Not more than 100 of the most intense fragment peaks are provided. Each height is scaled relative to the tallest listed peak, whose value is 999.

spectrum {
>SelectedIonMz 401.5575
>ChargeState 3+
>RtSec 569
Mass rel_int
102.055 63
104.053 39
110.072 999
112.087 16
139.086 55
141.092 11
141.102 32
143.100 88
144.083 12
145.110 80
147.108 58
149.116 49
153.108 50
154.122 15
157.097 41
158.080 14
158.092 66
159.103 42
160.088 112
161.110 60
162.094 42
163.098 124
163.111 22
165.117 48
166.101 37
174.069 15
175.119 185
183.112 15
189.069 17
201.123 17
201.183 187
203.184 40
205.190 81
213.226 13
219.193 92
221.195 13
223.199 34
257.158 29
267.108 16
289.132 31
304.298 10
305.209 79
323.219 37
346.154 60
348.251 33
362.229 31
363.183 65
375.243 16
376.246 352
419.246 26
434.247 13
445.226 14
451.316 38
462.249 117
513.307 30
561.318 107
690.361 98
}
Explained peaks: {"102.055": "immonium E", "104.053": "immonium M", "110.072": "immonium H", "112.087": "immonium R-NH3", "157.097": "int VG", "158.092": "y1-NH3", "175.119": "y1", "189.069": "int GM", "257.158": "b2++", "267.108": "int HE", "289.132": "y2-NH3", "346.154": "y3-NH3", "348.251": "a1", "363.183": "y3", "376.246": "b1", "445.226": "y4-NH3", "462.249": "y4", "513.307": "b2", "561.318": "y5", "690.361": "y6"}
Leading candidate: [iTRAQ8plex]-AHEVVGMR, probability 99%
Cleavages seen: 6 of 7
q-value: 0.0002
Measured neutral mass: 1201.651 Da

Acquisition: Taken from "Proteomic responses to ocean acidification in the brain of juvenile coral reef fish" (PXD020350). Taxon: Acanthochromis polyacanthus. The sample: material: whole brain; time: juvenile, 5 weeks old; extract: protein, tryptic peptides, SCX fractionated; mixed channels: control and elevated CO2 (short-term, long-term, inter-generational) for sensitive and tolerant parental phenotypes. The digesting enzyme was trypsin. The mass spectrometer was Q Exactive HF.